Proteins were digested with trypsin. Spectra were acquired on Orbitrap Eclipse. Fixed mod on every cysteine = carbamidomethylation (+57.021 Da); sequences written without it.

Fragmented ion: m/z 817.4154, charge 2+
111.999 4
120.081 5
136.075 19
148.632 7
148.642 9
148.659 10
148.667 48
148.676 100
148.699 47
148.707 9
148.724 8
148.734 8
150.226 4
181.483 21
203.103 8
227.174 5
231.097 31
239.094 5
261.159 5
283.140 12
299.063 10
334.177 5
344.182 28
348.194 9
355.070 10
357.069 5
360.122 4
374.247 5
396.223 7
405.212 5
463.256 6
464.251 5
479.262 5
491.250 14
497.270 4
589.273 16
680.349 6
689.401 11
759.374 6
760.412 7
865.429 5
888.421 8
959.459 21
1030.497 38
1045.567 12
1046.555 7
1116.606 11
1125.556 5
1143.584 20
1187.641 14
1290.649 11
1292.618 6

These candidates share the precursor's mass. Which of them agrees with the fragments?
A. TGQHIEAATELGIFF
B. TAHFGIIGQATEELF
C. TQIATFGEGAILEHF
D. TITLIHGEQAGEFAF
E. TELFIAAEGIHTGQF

Option E.

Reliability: near certain, 99%
Fragment ions: 1030.50 = y10, 231.10 = b2, 344.18 = b3, 959.46 = y9, 1143.58 = y11, 589.27 = y5, 491.25 = b4, 1045.57 = b10, 1290.65 = y12, 203.10 = a2, 888.42 = y8, 759.37 = y7, 463.26 = a4, 120.08 = immonium F, 374.25 = internal LFI